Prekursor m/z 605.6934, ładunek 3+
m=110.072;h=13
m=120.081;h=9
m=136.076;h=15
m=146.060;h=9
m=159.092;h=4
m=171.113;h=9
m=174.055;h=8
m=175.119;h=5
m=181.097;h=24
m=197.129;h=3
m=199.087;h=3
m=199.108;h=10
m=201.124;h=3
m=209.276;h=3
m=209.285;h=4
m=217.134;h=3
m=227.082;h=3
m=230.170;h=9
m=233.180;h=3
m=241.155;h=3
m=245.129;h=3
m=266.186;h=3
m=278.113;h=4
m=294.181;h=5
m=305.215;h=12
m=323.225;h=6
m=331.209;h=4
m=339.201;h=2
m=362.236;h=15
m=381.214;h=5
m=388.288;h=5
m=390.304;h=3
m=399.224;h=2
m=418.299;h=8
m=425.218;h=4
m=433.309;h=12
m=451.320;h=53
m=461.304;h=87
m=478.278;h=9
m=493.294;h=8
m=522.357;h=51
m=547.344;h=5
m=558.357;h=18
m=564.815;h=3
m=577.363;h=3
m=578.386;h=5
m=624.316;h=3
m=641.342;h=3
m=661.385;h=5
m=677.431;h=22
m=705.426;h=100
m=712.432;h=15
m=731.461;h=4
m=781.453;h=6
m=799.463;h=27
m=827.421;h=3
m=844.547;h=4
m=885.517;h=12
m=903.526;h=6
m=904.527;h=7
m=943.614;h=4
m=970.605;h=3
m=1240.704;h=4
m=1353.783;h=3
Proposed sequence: [TMTpro]-GVPFPTLSW[Trp->Kynurenin]AK[TMTpro] (90%)
Modifications: a TMTpro tag on the N-terminus, oxidation to kynurenine on W9 and a TMTpro tag on K11
Elemental formula: C74[13C]14H137N15[15N]4O21
Error: -0.2 ppm
Share of listed intensity explained: 72%
Bond coverage: 9 of 10
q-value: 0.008
Interpreted peaks: 705.426: b4, 461.304: b2, 451.320: y1, 522.357: y2, 799.463: y4, 181.097: internal-PT-H2O, 677.431: a4, 558.357: b3, 712.432: y3, 362.236: b1, 885.517: b6-H2O, 433.309: a2, 305.215: tag ion, 199.108: internal-PT, 171.113: internal-PT-CO, 120.081: immonium F, 781.453: y4-H2O, 903.526: b6, 159.092: immonium W, 278.113: internal-SW[Trp->Kynurenin], 245.129: internal-PF, 197.129: internal-VP, 201.124: internal-LS, 217.134: internal-PF-CO, 399.224: internal-PTLS

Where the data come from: In terms of species, the sample is from Python bivittatus. Conditions of this sample: material: heart ventricle tissue; mixed: pooled feeding timepoints (TMT multiplex). Enzymatic digestion was performed using trypsin. The data come from Q Exactive HF-X. Peaks come from MaxQuant's processed lists, in which most multiply charged fragments are given as 1+.